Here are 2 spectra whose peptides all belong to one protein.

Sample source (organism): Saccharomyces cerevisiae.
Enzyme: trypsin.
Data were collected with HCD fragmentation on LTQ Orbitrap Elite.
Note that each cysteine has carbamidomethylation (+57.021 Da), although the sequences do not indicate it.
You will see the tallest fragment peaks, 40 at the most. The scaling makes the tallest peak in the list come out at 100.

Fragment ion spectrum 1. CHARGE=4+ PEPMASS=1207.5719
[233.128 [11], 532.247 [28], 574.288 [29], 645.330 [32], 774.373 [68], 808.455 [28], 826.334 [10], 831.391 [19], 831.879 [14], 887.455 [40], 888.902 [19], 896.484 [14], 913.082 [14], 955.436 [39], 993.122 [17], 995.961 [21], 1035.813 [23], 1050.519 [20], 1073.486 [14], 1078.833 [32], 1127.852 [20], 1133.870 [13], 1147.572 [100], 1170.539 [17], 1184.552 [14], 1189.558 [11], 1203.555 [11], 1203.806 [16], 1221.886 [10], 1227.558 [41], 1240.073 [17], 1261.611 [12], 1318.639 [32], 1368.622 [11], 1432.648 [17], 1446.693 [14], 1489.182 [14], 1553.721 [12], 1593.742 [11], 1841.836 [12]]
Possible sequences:
- DYRFEDATREQHIDTICQSIQEQIQEFQGNPYIELNQDR | 0.99
Fragment annotation: 532.247 y4, 574.288 y9++, 645.330 y5, 774.373 y6, 826.334 b6, 831.391 b13++, 887.455 y7, 888.902 b14++, 955.436 b23+++, 993.122 b24+++, 995.961 b16++, 1035.813 b25+++, 1050.519 y8, 1078.833 b26+++, 1127.852 b27+++, 1147.572 y9, 1170.539 b28+++, 1189.558 b29+++, 1227.558 b30+++, 1240.073 b20++, 1261.611 y10, 1318.639 y11, 1368.622 b22++, 1432.648 b23++, 1446.693 y12, 1489.182 b24++, 1593.742 y13

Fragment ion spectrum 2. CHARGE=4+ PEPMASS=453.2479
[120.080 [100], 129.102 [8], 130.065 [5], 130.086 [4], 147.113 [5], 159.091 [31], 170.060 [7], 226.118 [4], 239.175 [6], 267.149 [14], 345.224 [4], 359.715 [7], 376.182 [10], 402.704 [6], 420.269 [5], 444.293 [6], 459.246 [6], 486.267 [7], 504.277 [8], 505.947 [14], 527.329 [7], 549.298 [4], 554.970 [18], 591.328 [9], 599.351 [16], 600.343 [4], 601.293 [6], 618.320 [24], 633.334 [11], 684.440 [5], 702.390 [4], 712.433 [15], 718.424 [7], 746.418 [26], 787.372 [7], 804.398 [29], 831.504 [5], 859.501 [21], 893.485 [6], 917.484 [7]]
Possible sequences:
- FFLRDTLLWNKNDK | 0.99
Fragment annotation: 120.080 immonium F, 129.102 y1-H2O, 130.086 y1-NH3, 147.113 y1, 159.091 immonium W, 267.149 a2, 376.182 y3, 402.704 y6++, 459.246 y7++, 486.267 y4-H2O, 504.277 y4, 505.947 y12+++, 554.970 y13+++, 601.293 y5-NH3, 618.320 y5, 787.372 y6-NH3, 804.398 y6, 893.485 b7, 917.484 y7

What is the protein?
SWI/SNF chromatin-remodeling complex subunit SNF5 (SNF5, P18480).

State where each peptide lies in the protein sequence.
FFLRDTLLWNKNDK (471-484), DYRFEDATREQHIDTICQSIQEQIQEFQGNPYIELNQDR (498-536).

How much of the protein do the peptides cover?
covered=53; length=905 residues; coverage=6%